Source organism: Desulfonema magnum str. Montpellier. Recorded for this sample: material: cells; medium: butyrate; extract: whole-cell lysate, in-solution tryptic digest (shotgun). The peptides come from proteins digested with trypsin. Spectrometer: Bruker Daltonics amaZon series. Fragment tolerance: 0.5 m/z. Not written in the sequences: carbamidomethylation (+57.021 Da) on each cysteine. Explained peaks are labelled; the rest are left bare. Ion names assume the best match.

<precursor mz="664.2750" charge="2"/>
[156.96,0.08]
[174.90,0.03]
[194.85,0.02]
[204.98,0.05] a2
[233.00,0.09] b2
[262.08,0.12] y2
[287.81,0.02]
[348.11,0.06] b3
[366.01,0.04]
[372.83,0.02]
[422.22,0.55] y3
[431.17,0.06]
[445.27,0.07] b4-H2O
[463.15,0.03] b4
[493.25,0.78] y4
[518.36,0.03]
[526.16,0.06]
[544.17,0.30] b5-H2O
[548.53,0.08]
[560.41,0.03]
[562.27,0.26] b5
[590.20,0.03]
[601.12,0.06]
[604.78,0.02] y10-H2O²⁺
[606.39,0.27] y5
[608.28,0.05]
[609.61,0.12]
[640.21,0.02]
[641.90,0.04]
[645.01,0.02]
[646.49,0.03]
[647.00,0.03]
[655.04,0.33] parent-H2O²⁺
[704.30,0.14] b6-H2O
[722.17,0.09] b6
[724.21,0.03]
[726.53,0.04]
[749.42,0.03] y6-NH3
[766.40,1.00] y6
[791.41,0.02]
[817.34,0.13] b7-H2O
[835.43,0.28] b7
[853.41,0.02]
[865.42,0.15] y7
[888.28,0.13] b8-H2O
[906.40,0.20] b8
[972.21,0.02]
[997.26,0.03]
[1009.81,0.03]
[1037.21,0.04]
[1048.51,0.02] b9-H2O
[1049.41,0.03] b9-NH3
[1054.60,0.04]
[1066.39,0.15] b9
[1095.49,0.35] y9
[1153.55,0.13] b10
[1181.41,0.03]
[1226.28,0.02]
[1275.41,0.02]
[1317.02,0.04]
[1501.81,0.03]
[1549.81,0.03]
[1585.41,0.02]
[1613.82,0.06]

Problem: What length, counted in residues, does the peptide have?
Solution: Residue count: 11.

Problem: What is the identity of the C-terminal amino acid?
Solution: It is arginine (R).

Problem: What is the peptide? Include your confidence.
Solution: TMDDVCIACSR (0.99)

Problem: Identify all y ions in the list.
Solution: y2, y3, y4, y5, y6, y7 and y9.

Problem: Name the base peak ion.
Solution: That's y6 at m/z 766.40, in other words the last 6 residues (CIACSR), charge 1+.

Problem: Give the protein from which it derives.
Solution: CGGC domain-containing protein (dnm_011430, A0A975GLT2), residues 12 to 22.